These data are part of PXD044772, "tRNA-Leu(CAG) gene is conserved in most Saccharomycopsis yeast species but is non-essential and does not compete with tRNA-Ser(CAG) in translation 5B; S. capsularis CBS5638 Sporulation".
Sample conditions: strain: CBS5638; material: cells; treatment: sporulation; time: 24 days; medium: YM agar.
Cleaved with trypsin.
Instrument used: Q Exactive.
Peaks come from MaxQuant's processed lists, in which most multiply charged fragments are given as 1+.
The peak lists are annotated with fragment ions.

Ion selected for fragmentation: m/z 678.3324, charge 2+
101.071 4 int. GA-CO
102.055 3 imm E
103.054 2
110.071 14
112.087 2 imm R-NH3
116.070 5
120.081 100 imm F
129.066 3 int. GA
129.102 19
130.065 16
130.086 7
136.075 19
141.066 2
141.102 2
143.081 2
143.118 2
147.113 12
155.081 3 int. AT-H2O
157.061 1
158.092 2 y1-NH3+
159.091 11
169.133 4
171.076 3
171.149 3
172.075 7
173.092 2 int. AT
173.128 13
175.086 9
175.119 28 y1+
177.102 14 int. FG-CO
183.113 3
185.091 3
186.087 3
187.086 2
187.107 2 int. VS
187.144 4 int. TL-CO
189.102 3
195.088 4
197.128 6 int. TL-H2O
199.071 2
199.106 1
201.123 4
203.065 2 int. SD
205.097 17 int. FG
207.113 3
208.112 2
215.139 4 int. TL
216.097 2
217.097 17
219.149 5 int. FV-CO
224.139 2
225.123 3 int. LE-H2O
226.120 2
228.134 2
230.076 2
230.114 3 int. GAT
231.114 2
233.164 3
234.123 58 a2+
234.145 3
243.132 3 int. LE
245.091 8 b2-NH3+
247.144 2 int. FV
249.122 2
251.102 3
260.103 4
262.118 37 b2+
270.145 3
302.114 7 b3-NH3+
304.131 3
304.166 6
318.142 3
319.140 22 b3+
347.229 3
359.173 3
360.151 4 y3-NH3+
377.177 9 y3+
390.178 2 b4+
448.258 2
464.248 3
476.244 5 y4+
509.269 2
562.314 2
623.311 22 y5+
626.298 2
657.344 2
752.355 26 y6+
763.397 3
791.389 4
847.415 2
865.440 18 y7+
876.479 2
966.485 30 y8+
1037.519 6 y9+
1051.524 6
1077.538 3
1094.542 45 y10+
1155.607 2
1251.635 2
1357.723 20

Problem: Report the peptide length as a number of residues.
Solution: A total of 12 residues.

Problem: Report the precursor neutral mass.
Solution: Mass (neutral) 1354.650 Da, computed as (m/z − 1.00728) × 2.

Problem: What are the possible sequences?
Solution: {"NFGATLEFVSDR": "99%"}